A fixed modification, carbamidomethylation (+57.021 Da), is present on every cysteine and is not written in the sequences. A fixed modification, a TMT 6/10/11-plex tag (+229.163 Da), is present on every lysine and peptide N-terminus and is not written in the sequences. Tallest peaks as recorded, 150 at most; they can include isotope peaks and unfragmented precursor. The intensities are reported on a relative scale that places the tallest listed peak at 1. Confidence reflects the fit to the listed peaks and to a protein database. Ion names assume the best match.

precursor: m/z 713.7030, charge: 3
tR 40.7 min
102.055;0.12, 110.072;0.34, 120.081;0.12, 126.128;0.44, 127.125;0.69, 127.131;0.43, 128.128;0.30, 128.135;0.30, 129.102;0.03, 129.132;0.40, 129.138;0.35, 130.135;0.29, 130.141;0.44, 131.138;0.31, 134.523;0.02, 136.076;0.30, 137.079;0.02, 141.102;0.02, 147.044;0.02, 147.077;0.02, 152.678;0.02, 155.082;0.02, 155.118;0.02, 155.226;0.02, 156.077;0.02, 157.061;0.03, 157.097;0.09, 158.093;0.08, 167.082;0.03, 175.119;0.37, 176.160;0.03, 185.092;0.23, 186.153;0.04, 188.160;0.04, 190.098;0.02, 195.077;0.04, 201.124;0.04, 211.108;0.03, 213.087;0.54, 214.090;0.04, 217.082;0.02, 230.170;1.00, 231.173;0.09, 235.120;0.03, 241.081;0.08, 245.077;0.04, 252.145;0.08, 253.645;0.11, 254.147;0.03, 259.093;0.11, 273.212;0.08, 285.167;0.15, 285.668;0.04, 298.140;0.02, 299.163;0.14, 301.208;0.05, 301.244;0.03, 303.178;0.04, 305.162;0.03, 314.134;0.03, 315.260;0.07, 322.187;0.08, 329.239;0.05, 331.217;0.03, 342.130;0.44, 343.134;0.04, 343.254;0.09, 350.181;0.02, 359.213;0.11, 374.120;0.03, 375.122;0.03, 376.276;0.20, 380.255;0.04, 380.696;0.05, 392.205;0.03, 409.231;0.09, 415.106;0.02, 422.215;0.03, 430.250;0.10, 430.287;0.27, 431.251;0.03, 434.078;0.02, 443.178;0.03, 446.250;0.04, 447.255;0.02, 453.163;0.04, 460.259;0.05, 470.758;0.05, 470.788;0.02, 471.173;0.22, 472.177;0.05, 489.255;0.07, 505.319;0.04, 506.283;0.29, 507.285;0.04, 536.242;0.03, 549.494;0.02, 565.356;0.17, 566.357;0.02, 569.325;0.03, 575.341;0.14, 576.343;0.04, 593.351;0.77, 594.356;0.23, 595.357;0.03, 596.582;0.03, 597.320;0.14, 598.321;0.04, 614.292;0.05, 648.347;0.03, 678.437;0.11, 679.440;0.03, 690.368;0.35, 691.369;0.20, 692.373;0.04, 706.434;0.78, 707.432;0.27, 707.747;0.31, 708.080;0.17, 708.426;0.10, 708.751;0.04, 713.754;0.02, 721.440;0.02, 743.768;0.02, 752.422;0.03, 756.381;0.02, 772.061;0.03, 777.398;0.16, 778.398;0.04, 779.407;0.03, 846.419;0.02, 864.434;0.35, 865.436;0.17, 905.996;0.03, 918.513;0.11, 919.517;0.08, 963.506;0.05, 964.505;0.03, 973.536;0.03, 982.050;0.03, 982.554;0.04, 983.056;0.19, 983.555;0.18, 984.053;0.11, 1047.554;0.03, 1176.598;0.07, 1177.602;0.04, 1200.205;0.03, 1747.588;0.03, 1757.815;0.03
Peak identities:
102.055	imm E
110.072	imm H
126.128	tag reporter
127.125	tag reporter
127.131	tag reporter
128.128	tag reporter
128.135	tag reporter
129.132	tag reporter
129.138	tag reporter
130.135	tag reporter
130.141	tag reporter
131.138	tag reporter
136.076	imm Y
137.079	imm Y isotope
157.097	internal SP-CO
158.093	y1-NH3
167.082	internal SP-H2O
175.119	y1
185.092	internal SP
213.087	internal PD
214.090	internal PD isotope
217.082	internal DE-CO
230.170	tag ion
231.173	tag ion isotope
235.120	internal PH
241.081	internal EE-H2O
245.077	internal DE
253.645	y4++
254.147	y4++ isotope
259.093	internal EE
315.260	a1
342.130	internal PDE
343.134	internal PDE isotope
343.254	b1
374.120	internal DEE
392.205	y3-NH3
409.231	y3
430.287	b2
471.173	internal PDEE
472.177	internal PDEE isotope
489.255	y4-NH3
506.283	y4
507.285	y4 isotope
565.356	a3
566.357	a3 isotope
575.341	b3-H2O
576.343	b3-H2O isotope
593.351	b3
594.356	b3 isotope
595.357	b3 2nd isotope
678.437	a4
679.440	a4 isotope
690.368	y6
691.369	y6 isotope
692.373	y6 2nd isotope
706.434	b4
707.432	b4 isotope
777.398	y7
778.398	y7 isotope
779.407	y7 2nd isotope
846.419	y8-H2O
864.434	y8
865.436	y8 isotope
918.513	b6
919.517	b6 isotope
963.506	y9
964.505	y9 isotope
1047.554	b7
1176.598	b8
1177.602	b8 isotope
Best match: ISYIPDEEVSSPSPPHR
Estimated probability: 99%
Could also be: n/a
Molecular formula: C92[13C]4H148N23[15N]O31
Theoretical neutral mass: 2138.0847 Da
Cleavages seen: 13 of 16
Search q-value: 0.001
Precursor neutral mass: 2138.087 Da
Order not fixed by the main ion series: P5-D6, P12-S13, P15-H16

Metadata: The sample material stems from Mus musculus. Experimental condition: strain: C57BL/6 background; material: tibialis anterior muscle; health: mixed: healthy and Duchenne muscular dystrophy models; multiplexed genotypes: wild type, mdx, mdx52 (3 mice each); fraction: IEF fraction 69. Proteins were subjected to digestion with trypsin. Instrument: Q Exactive, HCD.